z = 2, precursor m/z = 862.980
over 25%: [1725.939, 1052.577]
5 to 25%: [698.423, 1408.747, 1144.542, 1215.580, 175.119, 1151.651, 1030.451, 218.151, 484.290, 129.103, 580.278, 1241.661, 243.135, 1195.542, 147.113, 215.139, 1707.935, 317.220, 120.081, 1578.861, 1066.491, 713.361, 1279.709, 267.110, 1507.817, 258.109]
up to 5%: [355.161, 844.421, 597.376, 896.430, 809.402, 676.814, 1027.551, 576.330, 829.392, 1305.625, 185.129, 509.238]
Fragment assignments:
* 129.10 = y1-H2O+
* 147.11 = y1+
* 218.15 = y2+
* 317.22 = y3+
* 355.16 = int(PQE)
* 484.29 = b4+
* 576.33 = b10++
* 597.38 = b5+
* 698.42 = b6+
* 1027.55 = y9+
* 1052.58 = b9+
* 1151.65 = b10+
* 1279.71 = b11+
* 1408.75 = b12+
* 1507.82 = b13+
* 1578.86 = b14+
Call: RVLDITPQEVQEVAK
P(correct): 99%
PTMs: none
Chemical formula: C75H129N21O25
Calculated mass: 1723.9468 Da
Matched intensity: 38%
Backbone bonds with an ion: 9 of 14
Source protein: Protease 3 (ptrA1, A0ABY3YYB7)
Position in protein: 403-417
Taxon: Streptomyces rimosus

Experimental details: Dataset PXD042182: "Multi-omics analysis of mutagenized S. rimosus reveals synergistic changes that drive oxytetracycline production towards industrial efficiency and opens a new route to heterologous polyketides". Sampled organism(s): Streptomyces rimosus subsp. rimosus. The sample: material: cells. Proteins were proteolysed with trypsin. The mass spectrometer was Q Exactive HF. Fragment peaks have been charge-reduced to 1+ wherever their charge could be determined.